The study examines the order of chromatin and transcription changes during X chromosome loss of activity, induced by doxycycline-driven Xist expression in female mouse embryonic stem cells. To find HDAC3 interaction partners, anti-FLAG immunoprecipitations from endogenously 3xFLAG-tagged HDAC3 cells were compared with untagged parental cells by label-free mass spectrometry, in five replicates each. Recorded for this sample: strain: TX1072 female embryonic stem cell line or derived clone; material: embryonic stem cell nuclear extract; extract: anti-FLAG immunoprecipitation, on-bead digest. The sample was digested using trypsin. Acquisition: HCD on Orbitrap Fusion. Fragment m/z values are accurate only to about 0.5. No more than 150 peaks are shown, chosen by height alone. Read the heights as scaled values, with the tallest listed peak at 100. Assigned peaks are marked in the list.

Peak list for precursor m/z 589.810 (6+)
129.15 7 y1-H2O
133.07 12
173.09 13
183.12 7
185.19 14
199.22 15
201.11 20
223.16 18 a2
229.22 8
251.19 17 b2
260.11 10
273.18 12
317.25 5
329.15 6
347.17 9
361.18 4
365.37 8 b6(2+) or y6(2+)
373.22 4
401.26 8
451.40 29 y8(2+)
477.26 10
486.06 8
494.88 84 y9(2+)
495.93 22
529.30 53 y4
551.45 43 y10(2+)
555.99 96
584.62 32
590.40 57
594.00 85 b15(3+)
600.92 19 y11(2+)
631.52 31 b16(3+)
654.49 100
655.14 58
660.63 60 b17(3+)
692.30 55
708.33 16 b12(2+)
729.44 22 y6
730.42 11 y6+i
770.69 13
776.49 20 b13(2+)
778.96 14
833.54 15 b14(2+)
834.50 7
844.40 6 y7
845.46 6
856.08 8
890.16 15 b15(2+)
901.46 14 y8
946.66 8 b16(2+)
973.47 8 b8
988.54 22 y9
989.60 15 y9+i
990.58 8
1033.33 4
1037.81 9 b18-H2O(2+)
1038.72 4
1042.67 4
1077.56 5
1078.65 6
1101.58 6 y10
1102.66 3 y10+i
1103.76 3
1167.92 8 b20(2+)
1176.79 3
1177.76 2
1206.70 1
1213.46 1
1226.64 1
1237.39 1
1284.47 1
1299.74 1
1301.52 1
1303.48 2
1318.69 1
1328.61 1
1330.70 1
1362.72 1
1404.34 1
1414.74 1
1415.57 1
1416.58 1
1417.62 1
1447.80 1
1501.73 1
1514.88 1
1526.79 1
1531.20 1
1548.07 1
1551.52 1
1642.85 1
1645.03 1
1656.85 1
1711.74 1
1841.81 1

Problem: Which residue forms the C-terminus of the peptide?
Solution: Lysine, symbol K.

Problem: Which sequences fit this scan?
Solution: HISDLYEDLRDGHNLISLLEVLSGDSLPREK
Estimated probability: 98%